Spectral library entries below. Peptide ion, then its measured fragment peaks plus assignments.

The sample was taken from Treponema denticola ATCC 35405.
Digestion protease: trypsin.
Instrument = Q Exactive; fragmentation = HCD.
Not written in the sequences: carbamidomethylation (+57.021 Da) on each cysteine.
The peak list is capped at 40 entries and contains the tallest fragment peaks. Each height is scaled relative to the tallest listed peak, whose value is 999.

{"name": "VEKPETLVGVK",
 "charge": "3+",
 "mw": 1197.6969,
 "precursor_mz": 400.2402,
 "m_z": [120.081, 129.102, 130.086, 136.076, 139.087, 147.113, 152.082, 157.097, 173.585, 175.119, 185.165, 187.144, 187.583, 199.108, 201.123, 215.139, 222.123, 227.103, 240.134, 246.182, 249.160, 260.197, 303.203, 310.140, 328.150, 402.271, 413.243, 421.754, 423.225, 441.234, 484.325, 485.327, 512.313, 515.357, 540.302, 579.313, 597.326, 616.403, 745.450, 842.499],
 "height": [174, 999, 259, 187, 29, 325, 32, 28, 40, 84, 35, 37, 40, 40, 66, 28, 66, 88, 185, 44, 30, 32, 167, 46, 116, 133, 30, 79, 34, 61, 47, 55, 38, 41, 38, 33, 46, 85, 40, 202],
 "label": ["", "y1-H2O", "y1-NH3", "", "", "y1", "", "", "", "", "", "", "", "", "a2", "", "", "", "", "y2", "", "", "y3", "int(PET-H2O)", "int(PET)", "y4", "y8-NH3++", "y8++", "", "int(PETL)", "", "", "", "y5", "int(PETLV)", "", "int(PETLVG)", "y6", "y7", "y8"]}
ID confidence: almost certain, 99%

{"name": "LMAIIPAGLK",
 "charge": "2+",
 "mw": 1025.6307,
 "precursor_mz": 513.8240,
 "m_z": [120.081, 124.112, 129.102, 130.086, 136.076, 140.144, 141.102, 147.113, 157.134, 169.098, 169.134, 175.090, 175.119, 183.150, 185.129, 185.165, 201.123, 203.085, 213.160, 217.137, 226.119, 240.215, 245.132, 249.160, 260.198, 311.208, 316.169, 317.218, 339.203, 348.167, 357.214, 366.178, 383.236, 388.254, 467.297, 485.309, 523.326, 598.396, 711.475, 782.514],
 "height": [447, 93, 191, 72, 125, 43, 43, 114, 89, 62, 999, 49, 46, 45, 99, 69, 51, 67, 41, 541, 193, 37, 280, 58, 52, 196, 155, 154, 206, 47, 37, 81, 46, 52, 48, 869, 45, 168, 65, 171],
 "label": ["", "", "y1-H2O", "y1-NH3", "", "", "int(PA-CO)", "y1", "int(AI-CO)", "int(PA)", "", "int(MA-CO)", "", "", "int(AI)", "", "", "int(MA)", "", "a2", "int(PAG)", "", "b2", "", "y2", "", "b3", "y3", "int(IPAG)", "", "", "", "", "y4", "", "y5", "", "y6", "y7", "y8"]}
ID confidence: almost certain, 99%

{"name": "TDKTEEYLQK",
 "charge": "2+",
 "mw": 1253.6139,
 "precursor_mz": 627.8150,
 "m_z": [129.066, 129.102, 130.086, 136.076, 147.113, 171.077, 175.119, 189.087, 209.092, 217.080, 226.119, 231.098, 239.150, 240.135, 242.150, 244.129, 257.161, 258.145, 259.093, 275.172, 293.114, 327.167, 345.176, 360.141, 384.188, 388.256, 422.156, 428.213, 446.225, 519.777, 523.204, 551.320, 651.297, 680.363, 704.312, 809.404, 849.368, 867.370, 910.452, 1038.546],
 "height": [72, 999, 164, 142, 163, 91, 47, 71, 40, 49, 140, 83, 57, 84, 54, 75, 146, 257, 48, 105, 39, 48, 40, 122, 38, 88, 49, 35, 48, 39, 72, 79, 40, 57, 50, 72, 38, 56, 153, 35],
 "label": ["", "y1-H2O", "y1-NH3", "immonium Y", "y1", "", "", "a2", "", "b2", "", "int(TE)", "", "", "int(LQ)", "int(DK)", "y2-H2O", "y2-NH3", "int(EE)", "y2", "int(EY)", "b3-H2O", "b3", "int(TEE)", "", "y3", "int(EEY)", "b4-H2O", "b4", "y8++", "int(TEEY)", "y4", "", "y5", "b6", "y6", "b7-H2O", "b7", "y7", "y8"]}
ID confidence: almost certain, 99%